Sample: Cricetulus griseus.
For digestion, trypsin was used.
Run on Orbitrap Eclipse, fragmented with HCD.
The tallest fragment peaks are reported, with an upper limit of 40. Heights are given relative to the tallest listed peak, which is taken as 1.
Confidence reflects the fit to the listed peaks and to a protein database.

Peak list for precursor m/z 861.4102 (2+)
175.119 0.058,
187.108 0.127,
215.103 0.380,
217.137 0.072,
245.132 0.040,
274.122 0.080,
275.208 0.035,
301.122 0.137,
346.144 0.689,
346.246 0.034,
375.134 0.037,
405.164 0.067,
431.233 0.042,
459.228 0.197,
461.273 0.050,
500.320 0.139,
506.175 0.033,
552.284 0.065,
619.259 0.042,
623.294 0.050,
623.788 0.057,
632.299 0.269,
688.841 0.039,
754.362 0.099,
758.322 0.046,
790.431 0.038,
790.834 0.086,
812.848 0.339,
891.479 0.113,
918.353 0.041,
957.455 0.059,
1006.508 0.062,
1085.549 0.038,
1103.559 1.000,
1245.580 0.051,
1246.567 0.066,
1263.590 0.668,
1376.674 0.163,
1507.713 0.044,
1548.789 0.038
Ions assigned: 275.208 y2 +KK; 346.246 y3 +A; 461.273 y4 +D; 790.431 y7 +SLE; 891.479 y8 +T; 1006.508 y9 +D; 1103.559 y10 +P; 552.284 y10(2+); 1263.590 y11 +C[+57.0215]; 632.299 y11(2+); 1376.674 y12 +I; 688.841 y12(2+); 1507.713 y13 +M; 754.362 y13(2+); 215.103 b2 +DV; 346.144 b3 +M; 459.228 b4 +I; 619.259 b5 +C[+57.0215]; 1085.549 y10-H2O; 1245.580 y11-H2O; 1246.567 y11-NH3; 623.294 y11-H2O(2+); 623.788 y11-NH3(2+); 187.108 a2; 431.233 a4; 217.137 int(MI-CO); 245.132 int(MI); 274.122 int(IC[+57.0215]); 405.164 int(MIC[+57.0215])
Best candidate: DVMIC[+57.0215]PDTSLEDAKK, confident
Formula: C71H120N18O27S2 | Calculated monoisotopic mass: 1720.8012 Da | Precursor mass error: +2.7 ppm | Backbone bonds with an ion: 10 of 14 | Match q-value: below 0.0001 | From protein: protein deglycase (Park7, G3IEU2) | Position in protein: 49-63 | Species: Cricetulus griseus